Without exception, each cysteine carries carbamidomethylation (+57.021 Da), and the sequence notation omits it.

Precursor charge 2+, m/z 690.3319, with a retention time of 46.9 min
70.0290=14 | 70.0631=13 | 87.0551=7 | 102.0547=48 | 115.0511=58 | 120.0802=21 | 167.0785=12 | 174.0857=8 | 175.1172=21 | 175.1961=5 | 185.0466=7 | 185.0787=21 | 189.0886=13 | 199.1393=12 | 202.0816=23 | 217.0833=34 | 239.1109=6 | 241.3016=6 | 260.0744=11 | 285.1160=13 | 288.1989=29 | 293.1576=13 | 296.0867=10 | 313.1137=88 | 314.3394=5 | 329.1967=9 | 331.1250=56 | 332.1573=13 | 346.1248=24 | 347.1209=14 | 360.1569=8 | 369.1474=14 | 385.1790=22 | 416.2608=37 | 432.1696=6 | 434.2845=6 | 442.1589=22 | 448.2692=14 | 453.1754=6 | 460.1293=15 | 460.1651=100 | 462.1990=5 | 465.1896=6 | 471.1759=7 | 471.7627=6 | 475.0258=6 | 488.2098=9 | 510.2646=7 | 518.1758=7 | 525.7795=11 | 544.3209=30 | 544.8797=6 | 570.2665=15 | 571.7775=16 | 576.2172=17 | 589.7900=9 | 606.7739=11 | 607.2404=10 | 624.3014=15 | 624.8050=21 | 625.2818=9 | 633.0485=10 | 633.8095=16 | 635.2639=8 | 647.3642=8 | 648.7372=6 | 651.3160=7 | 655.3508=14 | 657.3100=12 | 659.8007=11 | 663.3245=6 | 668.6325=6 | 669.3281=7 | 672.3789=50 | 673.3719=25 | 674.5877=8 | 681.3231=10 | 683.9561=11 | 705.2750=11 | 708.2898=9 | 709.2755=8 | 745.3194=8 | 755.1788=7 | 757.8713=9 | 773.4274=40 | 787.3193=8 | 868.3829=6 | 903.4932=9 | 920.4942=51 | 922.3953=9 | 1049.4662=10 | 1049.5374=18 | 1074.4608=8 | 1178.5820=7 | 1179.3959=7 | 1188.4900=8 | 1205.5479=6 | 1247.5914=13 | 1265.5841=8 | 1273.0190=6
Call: (+43.01)-ASEEFTQQQLR
Reliability: 0.90
Not ruled out: none close
Chemical formula: C57H90N18O22 | Theoretical neutral mass: 1378.6477 Da | Error: +1.1 ppm | Explained intensity: 58% | Bond coverage: 10 of 10 | Protein: Poly(3-hydroxyalkanoate) granule-associated 12 kDa protein (gap12, I3R9Z1) | Protein positions: 22-32 | Order taken from the database: none
Ions assigned: b4 at 460.1651; b3-H2O at 313.1137; b1 at 115.0511; b3 at 331.1250; y7 at 920.4942; y5 at 672.3789; Imm-E at 102.0547; y6 at 773.4274; y3 at 416.2608; int. SE at 217.0833; y4 at 544.3209; y2 at 288.1989; int. SEE at 346.1248; b2 at 202.0816; b4-H2O at 442.1589; Imm-F at 120.0802; y1 at 175.1172; y10-NH3++ at 624.8050; y8 at 1049.5374; y10-H2O++ at 624.3014; y5-NH3 at 655.3508; int. SE-CO at 189.0886; y10-H2O at 1247.5914; b5 at 607.2404; prec-H2O++ at 681.3231; b6 at 708.2898; y9++ at 589.7900; b9-H2O at 1074.4608; a2 at 174.0857; a1 at 87.0551; y9 at 1178.5820; a4 at 432.1696; b10 at 1205.5479

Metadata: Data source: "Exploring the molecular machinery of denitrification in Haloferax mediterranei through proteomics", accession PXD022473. Origin (species): Haloferax mediterranei ATCC 33500. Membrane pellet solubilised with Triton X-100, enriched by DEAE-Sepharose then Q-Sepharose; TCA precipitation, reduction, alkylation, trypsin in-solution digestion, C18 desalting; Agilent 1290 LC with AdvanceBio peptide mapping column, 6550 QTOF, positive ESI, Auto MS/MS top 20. The peptides result from digestion with trypsin. MS2 fragmentation method: CID.